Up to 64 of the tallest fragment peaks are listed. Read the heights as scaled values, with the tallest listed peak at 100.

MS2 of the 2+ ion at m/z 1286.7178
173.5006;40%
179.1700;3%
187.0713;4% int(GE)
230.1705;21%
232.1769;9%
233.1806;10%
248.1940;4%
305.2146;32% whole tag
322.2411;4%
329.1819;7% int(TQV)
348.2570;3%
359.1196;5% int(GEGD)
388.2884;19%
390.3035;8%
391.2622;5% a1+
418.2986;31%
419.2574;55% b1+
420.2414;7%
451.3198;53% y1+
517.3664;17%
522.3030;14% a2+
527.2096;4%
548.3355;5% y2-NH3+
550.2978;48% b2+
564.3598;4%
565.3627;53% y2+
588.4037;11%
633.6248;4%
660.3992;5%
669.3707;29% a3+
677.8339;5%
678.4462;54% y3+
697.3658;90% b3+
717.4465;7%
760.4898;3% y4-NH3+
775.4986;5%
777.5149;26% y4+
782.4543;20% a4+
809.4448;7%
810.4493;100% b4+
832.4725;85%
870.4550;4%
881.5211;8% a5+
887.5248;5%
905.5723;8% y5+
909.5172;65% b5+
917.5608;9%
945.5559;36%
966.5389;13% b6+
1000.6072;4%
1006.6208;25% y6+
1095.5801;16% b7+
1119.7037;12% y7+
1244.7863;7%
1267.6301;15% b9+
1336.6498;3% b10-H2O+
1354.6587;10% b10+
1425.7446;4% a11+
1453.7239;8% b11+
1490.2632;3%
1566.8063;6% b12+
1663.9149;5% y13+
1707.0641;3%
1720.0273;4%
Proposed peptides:
1. [+304.2071]-NMFLVGEGDSVITQVLNK[+304.2071], probability 0.99
Calculated mass: 2571.4228 Da
From protein: PC4 and SFRS1-interacting protein (Psip1, Q812D1)
Location: 423-440
Organism: Rattus norvegicus
Neutral mass: 2571.421 Da
Residues the ladder does not order: G8-D9

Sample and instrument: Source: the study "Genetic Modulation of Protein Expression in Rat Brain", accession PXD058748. Sample: Rattus norvegicus. The sample: material: whole brain. Peptides were produced with trypsin as the protease. Acquired on Orbitrap Fusion with HCD.